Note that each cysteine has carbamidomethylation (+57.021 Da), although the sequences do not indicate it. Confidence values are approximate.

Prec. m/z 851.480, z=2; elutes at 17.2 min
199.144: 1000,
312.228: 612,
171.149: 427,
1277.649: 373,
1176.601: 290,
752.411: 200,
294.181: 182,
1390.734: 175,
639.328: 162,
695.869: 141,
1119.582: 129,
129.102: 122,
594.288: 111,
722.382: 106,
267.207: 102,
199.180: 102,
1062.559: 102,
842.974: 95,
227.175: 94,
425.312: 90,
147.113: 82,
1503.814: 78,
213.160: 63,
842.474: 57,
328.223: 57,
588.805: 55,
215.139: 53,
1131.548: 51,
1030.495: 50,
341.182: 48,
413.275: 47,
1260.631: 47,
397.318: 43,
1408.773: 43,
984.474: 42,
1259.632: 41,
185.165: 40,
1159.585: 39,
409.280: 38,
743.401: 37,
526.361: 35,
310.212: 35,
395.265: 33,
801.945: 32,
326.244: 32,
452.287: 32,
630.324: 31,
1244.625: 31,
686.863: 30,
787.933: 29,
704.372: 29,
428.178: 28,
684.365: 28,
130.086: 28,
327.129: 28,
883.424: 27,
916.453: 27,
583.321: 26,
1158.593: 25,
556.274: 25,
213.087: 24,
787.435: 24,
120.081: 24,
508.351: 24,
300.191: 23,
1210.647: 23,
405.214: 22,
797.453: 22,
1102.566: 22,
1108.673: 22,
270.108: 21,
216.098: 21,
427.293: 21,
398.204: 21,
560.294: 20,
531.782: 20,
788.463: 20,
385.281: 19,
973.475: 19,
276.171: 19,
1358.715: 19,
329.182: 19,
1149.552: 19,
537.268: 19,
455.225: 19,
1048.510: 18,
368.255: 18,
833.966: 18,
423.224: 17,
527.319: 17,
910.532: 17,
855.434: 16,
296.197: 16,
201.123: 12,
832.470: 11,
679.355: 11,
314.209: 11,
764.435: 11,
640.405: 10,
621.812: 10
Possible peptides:
1) VVILTGGPDKKGNEFK (secure, 99%)
Modified residues: none
Theoretical neutral mass: 1700.9461 Da
Intensity explained: 85%
Bonds covered: 13 of 15
Protein: short-chain-enoyl-CoA hydratase (crt, C7G753)
Organism: Roseburia intestinalis
Residues whose order the peaks leave open: P8-K10
Peak identities: 147.113 is y1, 294.181 is y2, 423.224 is y3, 537.268 is y4, 594.288 is y5, 722.382 is y6, 1062.559 is y9, 531.782 is y9(2+), 1119.582 is y10, 560.294 is y10(2+), 1176.601 is y11, 588.805 is y11(2+), 1277.649 is y12, 639.328 is y12(2+), 1390.734 is y13, 695.869 is y13(2+), 1503.814 is y14, 752.411 is y14(2+), 801.945 is y15(2+), 199.144 is b2, 312.228 is b3, 425.312 is b4, 526.361 is b5, 640.405 is b7, 1108.673 is b11, 1408.773 is b14, 129.102 is y1-H2O, 130.086 is y1-NH3, 276.171 is y2-H2O, 405.214 is y3-H2O, 704.372 is y6-H2O, 832.470 is y7-H2O, 1158.593 is y11-H2O, 1259.632 is y12-H2O, 1260.631 is y12-NH3, 630.324 is y12-H2O(2+), 686.863 is y13-H2O(2+), 743.401 is y14-H2O(2+), 508.351 is b5-H2O, 171.149 is a2, 397.318 is a4, 842.474 is precursor-H2O(2+), 842.974 is precursor-NH3(2+), 185.165 is internal VI-CO, 199.180 is internal IL-CO, 213.087 is internal PD, 213.160 is internal VI, 215.139 is internal LT, 216.098 is internal TGG, 227.175 is internal IL, 270.108 is internal GPD, 310.212 is internal ILT-H2O, 326.244 is internal VIL, 327.129 is internal GGPD, 328.223 is internal ILT, 329.182 is internal LTGG, 341.182 is internal PDK, 398.204 is internal GPDK, 427.293 is internal VILT, 120.081 is imm(F)

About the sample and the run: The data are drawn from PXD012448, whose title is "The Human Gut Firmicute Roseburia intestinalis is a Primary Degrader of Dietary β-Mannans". Organism(s): Roseburia intestinalis L1-82. Conditions of this sample: strain: L1-82; genome: PRJNA30005; medium: YCFA with 0.5% acetylated galactoglucomannan; time: mid-exponential phase. Proteins were subjected to digestion with trypsin. Acquisition: HCD on Q Exactive.